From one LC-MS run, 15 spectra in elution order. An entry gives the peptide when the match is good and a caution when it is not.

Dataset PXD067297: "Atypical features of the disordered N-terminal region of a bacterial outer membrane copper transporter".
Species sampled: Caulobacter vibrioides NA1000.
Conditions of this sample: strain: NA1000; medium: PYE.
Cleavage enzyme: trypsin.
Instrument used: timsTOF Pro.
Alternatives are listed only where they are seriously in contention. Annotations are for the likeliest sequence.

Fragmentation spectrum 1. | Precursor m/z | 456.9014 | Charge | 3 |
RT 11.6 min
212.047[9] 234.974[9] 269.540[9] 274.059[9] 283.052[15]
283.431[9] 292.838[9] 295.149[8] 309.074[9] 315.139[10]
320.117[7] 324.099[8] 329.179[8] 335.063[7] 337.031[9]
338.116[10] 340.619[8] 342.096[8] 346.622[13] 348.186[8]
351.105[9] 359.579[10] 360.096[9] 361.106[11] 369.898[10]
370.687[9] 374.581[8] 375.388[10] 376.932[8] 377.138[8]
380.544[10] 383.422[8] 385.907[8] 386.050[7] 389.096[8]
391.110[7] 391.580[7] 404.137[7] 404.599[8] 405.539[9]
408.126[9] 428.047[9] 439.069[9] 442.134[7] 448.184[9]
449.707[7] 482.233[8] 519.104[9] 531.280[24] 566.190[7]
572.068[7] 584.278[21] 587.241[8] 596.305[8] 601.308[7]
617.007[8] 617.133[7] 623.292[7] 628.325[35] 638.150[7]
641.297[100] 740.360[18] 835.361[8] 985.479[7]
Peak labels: 329.179 [y3-H2O] | 370.687 [b8(2+)] | 531.280 [y5] | 623.292 [b7-H2O] | 628.325 [y6] | 641.297 [b7] | 740.360 [b8]
Ranking:
1. GSGRPADVPPSEAK at M+1 (confidence 0.60)
2. something unlisted (confidence 0.40)

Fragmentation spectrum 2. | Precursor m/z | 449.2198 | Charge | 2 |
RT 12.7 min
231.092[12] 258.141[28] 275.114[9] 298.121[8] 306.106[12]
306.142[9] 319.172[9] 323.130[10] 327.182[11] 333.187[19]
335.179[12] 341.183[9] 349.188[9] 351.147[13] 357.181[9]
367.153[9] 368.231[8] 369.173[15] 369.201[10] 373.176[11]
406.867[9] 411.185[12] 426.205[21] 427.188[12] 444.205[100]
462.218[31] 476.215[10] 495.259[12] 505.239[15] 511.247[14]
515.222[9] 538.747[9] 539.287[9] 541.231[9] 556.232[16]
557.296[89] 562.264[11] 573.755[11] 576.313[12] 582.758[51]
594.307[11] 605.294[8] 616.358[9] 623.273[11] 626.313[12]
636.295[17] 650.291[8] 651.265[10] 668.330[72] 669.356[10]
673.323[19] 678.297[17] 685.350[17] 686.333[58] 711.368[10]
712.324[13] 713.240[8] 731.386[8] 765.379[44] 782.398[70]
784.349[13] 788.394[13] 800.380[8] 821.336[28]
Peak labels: 258.141 [y2] | 323.130 [b3-H2O] | 369.173 [y3-H2O] | 411.185 [IGEE[Dehydrated] internal] | 444.205 [y4] | 511.247 [b5] | 539.287 [y5-H2O] | 557.296 [y5] | 623.273 [b6-NH3] | 636.295 [PQIGEE[Dehydrated] internal] | 668.330 [y6-NH3] | 685.350 [y6] | 765.379 [y7-NH3] | 782.398 [y7]
Ranking:
1. DPQIGEE[Dehydrated]K (confidence 0.45)
2. DPQIGE[Dehydrated]EK (confidence 0.45)

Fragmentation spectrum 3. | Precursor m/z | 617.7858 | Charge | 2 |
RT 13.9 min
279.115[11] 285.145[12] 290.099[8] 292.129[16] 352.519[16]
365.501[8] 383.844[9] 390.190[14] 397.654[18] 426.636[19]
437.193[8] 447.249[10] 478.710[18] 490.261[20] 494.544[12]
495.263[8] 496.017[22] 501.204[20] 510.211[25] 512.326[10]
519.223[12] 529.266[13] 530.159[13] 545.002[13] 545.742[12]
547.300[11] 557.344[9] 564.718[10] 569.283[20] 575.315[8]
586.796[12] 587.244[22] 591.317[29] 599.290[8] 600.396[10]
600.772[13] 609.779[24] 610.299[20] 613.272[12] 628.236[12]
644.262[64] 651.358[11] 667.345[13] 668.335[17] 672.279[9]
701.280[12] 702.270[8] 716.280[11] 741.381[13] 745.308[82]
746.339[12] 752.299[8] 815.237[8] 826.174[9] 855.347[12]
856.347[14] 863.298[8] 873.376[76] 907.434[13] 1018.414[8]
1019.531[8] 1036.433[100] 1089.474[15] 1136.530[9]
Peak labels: 292.129 [YQ internal] | 437.193 [y8(2+)] | 490.261 [b4] | 510.211 [y9-NH3(2+)] | 587.244 [y5] | 591.317 [b5] | 644.262 [y6] | 745.308 [y7] | 855.347 [y8-H2O] | 856.347 [y8-NH3] | 873.376 [y8] | 1018.414 [y9-H2O] | 1036.433 [y9]
Ranking:
1. VVYQTGEN[Ammonia-loss]GER (confidence 0.70)
2. something unlisted (confidence 0.30)

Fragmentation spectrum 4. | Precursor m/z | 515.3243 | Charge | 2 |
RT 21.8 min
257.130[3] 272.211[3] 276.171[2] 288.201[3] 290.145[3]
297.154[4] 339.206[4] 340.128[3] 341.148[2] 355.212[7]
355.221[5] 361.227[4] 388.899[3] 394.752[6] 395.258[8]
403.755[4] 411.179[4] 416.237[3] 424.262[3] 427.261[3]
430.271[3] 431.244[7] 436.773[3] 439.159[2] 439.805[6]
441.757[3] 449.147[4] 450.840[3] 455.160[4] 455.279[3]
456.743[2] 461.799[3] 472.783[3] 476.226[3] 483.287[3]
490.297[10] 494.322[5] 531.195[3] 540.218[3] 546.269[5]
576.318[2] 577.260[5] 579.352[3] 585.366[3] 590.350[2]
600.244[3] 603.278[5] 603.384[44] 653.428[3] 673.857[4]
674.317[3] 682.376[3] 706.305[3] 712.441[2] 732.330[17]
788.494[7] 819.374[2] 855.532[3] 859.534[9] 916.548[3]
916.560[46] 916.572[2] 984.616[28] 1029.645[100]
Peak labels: 288.201 [y2] | 394.752 [y6(2+)] | 427.261 [b4] | 430.271 [y7(2+)] | 490.297 [y4] | 585.366 [y5-H2O] | 603.384 [y5] | 788.494 [y6] | 855.532 [b8] | 859.534 [y7] | 916.560 [y8] | 1029.645 [precursor]
Ranking:
1. LGAK[Carbamidomethyl]LTTLR (confidence 0.90)

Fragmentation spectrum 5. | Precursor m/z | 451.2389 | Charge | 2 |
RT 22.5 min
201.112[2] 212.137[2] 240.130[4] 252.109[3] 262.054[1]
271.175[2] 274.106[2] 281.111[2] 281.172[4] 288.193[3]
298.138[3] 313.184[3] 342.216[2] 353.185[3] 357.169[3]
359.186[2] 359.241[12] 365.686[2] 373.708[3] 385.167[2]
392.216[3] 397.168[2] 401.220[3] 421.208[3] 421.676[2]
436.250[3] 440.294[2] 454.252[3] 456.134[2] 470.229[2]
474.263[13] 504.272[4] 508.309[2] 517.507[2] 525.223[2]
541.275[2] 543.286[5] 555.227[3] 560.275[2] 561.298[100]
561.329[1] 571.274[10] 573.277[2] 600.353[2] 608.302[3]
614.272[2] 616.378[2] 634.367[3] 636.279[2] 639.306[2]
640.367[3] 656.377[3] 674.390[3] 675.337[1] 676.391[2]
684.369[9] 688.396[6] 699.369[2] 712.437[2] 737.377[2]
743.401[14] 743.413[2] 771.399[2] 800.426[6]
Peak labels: 271.175 [y2-NH3] | 342.216 [y3-NH3] | 359.241 [y3] | 474.263 [y4] | 525.223 [b6-H2O] | 543.286 [y5-H2O] | 561.298 [y5] | 614.272 [b7] | 656.377 [y6-H2O] | 674.390 [y6] | 743.401 [y7] | 800.426 [y8]
Ranking:
1. TGS[Dehydrated]ISDALR (confidence 0.80)
2. TGSIS[Dehydrated]DALR (confidence 0.05)
3. something unlisted (confidence 0.15)

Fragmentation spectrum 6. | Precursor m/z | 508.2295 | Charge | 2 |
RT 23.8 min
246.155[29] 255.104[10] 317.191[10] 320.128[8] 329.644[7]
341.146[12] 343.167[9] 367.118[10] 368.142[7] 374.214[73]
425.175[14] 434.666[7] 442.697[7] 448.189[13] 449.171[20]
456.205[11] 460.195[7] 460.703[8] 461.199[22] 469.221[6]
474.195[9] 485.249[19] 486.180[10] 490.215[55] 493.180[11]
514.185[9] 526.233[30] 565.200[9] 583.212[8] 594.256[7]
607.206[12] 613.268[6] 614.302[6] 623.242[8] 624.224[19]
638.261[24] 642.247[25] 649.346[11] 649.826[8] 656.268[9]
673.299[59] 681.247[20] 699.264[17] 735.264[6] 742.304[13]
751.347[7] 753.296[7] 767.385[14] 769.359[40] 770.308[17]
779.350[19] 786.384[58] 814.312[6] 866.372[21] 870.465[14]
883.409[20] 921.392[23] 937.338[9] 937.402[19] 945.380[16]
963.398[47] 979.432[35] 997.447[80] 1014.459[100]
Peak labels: 246.155 [y2] | 317.191 [y3] | 367.118 [b3] | 374.214 [y4] | 442.697 [y8-NH3(2+)] | 485.249 [y5-NH3] | 514.185 [b4] | 624.224 [b5-H2O] | 642.247 [b5] | 649.346 [y6] | 681.247 [b6-H2O] | 699.264 [b6] | 742.304 [a7] | 770.308 [b7] | 883.409 [y8-H2O]
Ranking:
1. NDLFQGAAR, carrying an aluminium ion in place of three protons (+23.958 Da) at an undetermined site (confidence 0.90)

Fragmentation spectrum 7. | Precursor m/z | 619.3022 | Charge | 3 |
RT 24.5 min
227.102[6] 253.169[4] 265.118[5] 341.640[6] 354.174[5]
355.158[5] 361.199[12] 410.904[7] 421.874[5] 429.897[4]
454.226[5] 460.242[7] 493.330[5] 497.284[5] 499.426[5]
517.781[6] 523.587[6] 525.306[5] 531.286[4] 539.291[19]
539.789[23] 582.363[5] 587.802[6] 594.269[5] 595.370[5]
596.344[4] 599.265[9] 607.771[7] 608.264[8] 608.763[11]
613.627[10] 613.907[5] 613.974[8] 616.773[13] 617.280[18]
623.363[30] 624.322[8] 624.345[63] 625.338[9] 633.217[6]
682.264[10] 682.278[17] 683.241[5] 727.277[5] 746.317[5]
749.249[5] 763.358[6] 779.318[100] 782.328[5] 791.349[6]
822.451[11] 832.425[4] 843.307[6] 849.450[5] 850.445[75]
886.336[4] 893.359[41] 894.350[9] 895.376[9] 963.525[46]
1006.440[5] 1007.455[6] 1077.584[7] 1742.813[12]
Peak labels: 227.102 [Q[Deamidated]P internal] | 253.169 [b2-NH3] | 341.640 [y6(2+)] | 355.158 [PAGQ[Deamidated] internal] | 361.199 [b7(2+)] | 454.226 [PELN internal] | 539.291 [b10(2+)] | 539.789 [b10(2+) isotope] | 607.771 [y11-H2O(2+)] | 608.264 [y11-NH3(2+)] | 608.763 [y11-NH3(2+) isotope] | 613.627 [precursor-NH3(3+)] | 616.773 [y11(2+)] | 617.280 [y11(2+) isotope] | 624.345 [b6] | 633.217 [PSSDMD internal] | 682.278 [y6] | 779.318 [y7] | 822.451 [a8] | 832.425 [b8-H2O] | 850.445 [b8] | 893.359 [y8] | 963.525 [b9] | 1006.440 [y9] | 1077.584 [b10] | 1742.813 [y16]
Ranking:
1. LRPAGQ[Deamidated]PELNPSSDMDK (confidence 0.85)
2. something unlisted (confidence 0.15)

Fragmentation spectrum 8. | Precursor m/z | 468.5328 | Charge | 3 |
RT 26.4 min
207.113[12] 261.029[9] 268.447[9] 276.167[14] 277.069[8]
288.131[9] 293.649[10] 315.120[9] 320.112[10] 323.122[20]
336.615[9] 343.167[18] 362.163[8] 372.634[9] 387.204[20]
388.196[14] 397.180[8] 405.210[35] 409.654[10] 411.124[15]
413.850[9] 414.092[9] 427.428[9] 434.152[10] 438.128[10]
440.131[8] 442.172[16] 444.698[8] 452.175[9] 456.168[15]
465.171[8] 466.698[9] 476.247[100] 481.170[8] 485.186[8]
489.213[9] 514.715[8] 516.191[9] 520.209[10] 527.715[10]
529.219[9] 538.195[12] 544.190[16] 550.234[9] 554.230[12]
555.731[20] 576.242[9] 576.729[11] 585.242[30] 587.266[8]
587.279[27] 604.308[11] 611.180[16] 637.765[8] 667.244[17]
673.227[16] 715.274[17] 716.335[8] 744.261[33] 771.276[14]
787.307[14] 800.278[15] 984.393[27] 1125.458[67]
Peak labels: 207.113 [a2] | 276.167 [y2] | 288.131 [b3-H2O] | 293.649 [y5-H2O(2+)] | 405.210 [y3] | 476.247 [y4] | 576.242 [y11-H2O(2+)] | 576.729 [y11-NH3(2+)] | 585.242 [y11(2+)] | 587.279 [y5-NH3] | 604.308 [y5] | 800.278 [b8]
Ranking:
1. SFAAIEAGQAETR with an iron(III) ion in place of three protons (+52.911 Da); the site is not settled (confidence 0.40)
2. something unlisted (confidence 0.60)

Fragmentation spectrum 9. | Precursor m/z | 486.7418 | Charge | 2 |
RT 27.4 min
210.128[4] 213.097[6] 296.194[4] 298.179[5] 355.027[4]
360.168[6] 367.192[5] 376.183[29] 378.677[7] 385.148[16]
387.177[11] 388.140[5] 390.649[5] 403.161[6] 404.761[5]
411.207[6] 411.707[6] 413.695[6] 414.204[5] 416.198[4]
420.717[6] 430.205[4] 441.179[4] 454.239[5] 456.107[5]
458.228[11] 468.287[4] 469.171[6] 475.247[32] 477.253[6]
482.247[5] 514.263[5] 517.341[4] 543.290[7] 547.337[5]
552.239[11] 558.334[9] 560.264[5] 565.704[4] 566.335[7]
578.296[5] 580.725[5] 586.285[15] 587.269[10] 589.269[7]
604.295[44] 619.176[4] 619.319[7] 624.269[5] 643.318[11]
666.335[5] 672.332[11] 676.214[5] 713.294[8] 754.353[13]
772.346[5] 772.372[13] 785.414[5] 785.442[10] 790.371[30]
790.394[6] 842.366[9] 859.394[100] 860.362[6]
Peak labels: 376.183 [y3] | 385.148 [S[Dehydrated]WE internal] | 387.177 [y6-NH3(2+)] | 430.205 [y7(2+)] | 458.228 [y4-NH3] | 475.247 [y4] | 586.285 [y5-H2O] | 587.269 [y5-NH3] | 604.295 [y5] | 772.372 [y6-H2O] | 790.371 [y6] | 842.366 [y7-NH3] | 859.394 [y7]
Ranking:
1. LS[Dehydrated]WEVNDK (confidence 0.80)
2. LSWE[Dehydrated]VNDK (confidence 0.10)

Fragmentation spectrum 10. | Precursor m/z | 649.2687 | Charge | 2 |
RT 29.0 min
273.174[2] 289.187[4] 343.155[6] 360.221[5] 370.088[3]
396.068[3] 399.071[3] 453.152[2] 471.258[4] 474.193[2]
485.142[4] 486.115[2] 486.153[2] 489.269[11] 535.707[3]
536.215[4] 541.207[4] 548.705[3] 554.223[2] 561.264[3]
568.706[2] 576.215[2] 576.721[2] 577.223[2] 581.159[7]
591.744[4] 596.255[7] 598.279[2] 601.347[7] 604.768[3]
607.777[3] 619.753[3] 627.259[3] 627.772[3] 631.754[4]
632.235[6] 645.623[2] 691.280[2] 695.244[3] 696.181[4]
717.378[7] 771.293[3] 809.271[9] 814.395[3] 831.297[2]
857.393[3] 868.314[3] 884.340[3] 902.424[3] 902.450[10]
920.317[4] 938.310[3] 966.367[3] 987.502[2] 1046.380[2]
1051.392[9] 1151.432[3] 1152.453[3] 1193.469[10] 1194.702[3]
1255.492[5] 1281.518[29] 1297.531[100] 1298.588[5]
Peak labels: 289.187 [y3] | 360.221 [y4] | 396.068 [b3] | 471.258 [y5-H2O] | 489.269 [y5] | 581.159 [b5] | 696.181 [b6] | 717.378 [y7] | 809.271 [b7] | 814.395 [y8-NH3] | 902.450 [y9] | 938.310 [b8] | 1151.432 [b11] | 1297.531 [precursor]
Ranking:
1. DLNANDLEAAAK plus an iron(III) ion in place of three protons (+52.911 Da), site not determined (confidence 0.45)
2. DLNANDIEAAAK + an iron(III) ion in place of three protons (+52.911 Da) (site open) (confidence 0.45)

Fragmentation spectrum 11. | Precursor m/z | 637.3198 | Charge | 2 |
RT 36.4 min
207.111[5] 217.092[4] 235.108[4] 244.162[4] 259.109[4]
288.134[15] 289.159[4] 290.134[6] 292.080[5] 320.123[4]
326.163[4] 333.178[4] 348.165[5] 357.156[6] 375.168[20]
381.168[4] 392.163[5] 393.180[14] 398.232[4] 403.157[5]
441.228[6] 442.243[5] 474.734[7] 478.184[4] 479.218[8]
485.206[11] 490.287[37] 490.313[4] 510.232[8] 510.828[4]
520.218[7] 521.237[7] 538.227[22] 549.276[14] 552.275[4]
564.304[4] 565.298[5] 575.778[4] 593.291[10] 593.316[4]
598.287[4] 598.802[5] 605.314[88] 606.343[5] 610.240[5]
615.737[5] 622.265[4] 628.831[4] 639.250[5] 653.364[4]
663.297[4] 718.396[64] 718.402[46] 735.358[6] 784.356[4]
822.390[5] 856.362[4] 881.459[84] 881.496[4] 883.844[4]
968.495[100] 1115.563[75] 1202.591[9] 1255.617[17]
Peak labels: 207.111 [SF-CO internal] | 235.108 [SF internal] | 288.134 [b3-H2O] | 375.168 [b4-H2O] | 393.180 [b4] | 441.228 [y7(2+)] | 485.206 [SFSY internal] | 490.287 [y4] | 538.227 [b5-H2O] | 549.276 [y9-H2O(2+)] | 593.291 [y10-NH3(2+)] | 605.314 [y5] | 718.396 [y6] | 784.356 [b7] | 881.459 [y7] | 968.495 [y8] | 1115.563 [y9] | 1202.591 [y10]
Ranking:
1. ASFSYIDTELK (confidence 0.99)

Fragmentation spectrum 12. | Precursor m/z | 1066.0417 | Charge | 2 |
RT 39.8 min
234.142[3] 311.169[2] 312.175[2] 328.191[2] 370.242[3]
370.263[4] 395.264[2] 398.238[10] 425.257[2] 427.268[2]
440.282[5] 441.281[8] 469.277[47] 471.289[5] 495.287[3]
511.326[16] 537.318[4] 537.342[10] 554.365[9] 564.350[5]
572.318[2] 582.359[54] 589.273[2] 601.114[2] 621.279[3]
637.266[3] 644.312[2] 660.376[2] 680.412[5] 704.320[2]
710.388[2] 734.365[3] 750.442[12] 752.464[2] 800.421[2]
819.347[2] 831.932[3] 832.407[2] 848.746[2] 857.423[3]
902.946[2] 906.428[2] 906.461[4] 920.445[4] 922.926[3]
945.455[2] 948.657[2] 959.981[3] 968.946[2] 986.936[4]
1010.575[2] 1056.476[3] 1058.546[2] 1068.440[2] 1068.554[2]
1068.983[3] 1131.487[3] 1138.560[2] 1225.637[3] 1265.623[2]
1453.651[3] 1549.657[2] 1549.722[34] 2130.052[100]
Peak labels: none made
Ranking: no peptide assigned

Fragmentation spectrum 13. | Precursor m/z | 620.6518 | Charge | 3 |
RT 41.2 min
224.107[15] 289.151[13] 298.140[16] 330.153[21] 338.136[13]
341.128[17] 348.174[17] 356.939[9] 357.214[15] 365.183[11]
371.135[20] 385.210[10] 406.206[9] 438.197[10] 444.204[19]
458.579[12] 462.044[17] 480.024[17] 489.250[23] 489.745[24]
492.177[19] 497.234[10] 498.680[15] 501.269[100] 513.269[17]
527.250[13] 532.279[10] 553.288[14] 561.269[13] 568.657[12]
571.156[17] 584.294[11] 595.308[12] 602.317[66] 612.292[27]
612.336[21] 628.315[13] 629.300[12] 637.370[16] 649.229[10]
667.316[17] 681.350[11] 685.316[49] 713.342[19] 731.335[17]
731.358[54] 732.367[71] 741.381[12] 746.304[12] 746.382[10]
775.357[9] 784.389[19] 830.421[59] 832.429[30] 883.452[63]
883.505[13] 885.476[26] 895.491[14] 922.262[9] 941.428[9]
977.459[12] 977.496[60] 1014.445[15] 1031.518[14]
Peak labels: 298.140 [PEA internal] | 385.210 [LGDV internal] | 489.250 [y9(2+)] | 501.269 [y5] | 513.269 [b5] | 602.317 [y6] | 685.316 [b7] | 713.342 [y7-H2O] | 731.358 [y7] | 784.389 [b8] | 830.421 [y8] | 883.452 [b9] | 977.496 [y9]
Ranking:
1. AAEQLGDVVFVETPEAGK (confidence 0.90)

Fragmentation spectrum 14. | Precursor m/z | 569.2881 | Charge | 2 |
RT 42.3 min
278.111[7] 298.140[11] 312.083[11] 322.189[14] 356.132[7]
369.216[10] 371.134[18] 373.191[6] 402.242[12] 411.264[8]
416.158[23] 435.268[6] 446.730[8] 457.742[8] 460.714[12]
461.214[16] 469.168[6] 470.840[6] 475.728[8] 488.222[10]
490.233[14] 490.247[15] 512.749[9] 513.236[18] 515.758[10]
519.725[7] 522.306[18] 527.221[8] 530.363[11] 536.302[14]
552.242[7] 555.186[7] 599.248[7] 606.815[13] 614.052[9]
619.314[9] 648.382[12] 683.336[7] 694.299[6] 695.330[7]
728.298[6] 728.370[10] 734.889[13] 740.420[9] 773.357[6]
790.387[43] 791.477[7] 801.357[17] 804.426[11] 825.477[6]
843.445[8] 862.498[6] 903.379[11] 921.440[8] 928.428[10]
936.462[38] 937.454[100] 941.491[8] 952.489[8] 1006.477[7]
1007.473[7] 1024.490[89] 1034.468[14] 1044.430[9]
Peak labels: 322.189 [y2] | 416.158 [FD[Dehydrated]GN internal] | 460.714 [y8-NH3(2+)] | 512.749 [y9(2+)] | 522.306 [y4] | 599.248 [b6-NH3] | 773.357 [y7-NH3] | 790.387 [y7] | 937.454 [y8] | 1006.477 [y9-H2O] | 1007.473 [y9-H2O isotope] | 1024.490 [y9]
Ranking:
1. LSFD[Dehydrated]GNSLFR (confidence 0.85)
2. something unlisted (confidence 0.15)

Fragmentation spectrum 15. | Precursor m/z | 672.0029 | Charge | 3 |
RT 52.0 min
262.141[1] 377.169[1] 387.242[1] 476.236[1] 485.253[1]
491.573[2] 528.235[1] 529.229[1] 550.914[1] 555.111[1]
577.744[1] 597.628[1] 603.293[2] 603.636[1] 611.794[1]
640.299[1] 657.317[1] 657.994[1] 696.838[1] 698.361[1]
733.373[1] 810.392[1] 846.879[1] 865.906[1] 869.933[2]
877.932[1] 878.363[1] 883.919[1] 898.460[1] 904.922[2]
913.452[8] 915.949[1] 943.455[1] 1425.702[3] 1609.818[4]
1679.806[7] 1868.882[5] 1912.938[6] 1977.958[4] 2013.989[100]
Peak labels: 476.236 [y9-H2O(2+)] | 869.933 [y17(2+)] | 904.922 [y18-NH3(2+)] | 913.452 [y18(2+)] | 1425.702 [y14] | 1609.818 [y16] | 1912.938 [y19]
Ranking:
1. TSSEALGNATLPFGLALADK and a potassium ion in place of a proton (+37.956 Da), position not fixed by the fragments (confidence 0.40)
2. something unlisted (confidence 0.60)